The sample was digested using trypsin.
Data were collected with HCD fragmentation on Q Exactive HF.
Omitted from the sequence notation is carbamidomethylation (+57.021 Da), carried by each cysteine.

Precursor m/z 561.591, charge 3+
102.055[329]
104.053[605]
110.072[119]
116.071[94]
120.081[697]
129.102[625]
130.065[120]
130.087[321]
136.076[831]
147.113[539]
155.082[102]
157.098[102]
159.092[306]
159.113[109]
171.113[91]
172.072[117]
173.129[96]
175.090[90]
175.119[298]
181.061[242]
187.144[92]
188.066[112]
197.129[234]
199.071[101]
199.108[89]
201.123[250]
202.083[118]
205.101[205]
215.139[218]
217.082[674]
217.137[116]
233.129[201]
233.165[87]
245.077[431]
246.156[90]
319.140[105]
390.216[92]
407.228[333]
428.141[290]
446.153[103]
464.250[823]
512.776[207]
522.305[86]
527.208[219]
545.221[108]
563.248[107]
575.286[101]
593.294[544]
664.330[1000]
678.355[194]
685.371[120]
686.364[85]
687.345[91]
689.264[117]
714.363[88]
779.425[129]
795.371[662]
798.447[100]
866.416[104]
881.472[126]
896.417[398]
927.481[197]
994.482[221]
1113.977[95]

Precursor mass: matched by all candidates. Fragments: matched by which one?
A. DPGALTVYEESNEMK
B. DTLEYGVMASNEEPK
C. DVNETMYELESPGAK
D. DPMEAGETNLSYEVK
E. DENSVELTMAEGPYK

Choice E (DENSVELTMAEGPYK). Tally of matched b and y ions: 1 for A, 2 for B, 1 for C, 1 for D and 10 for E.

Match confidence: almost certain
Fragment assignments: 147.113: y1; 407.228: y3; 464.250: y4; 593.294: y5; 664.330: y6; 795.371: y7; 896.417: y8; 245.077: b2; 446.153: b4; 545.221: b5; 129.102: y1-H2O; 130.087: y1-NH3; 575.286: y5-H2O; 428.141: b4-H2O; 527.208: b5-H2O; 217.082: a2; 155.082: internal GP; 187.144: internal LT-CO; 197.129: internal LT-H2O; 202.083: internal NS; 215.139: internal LT; 102.055: immonium E; 104.053: immonium M; 136.076: immonium Y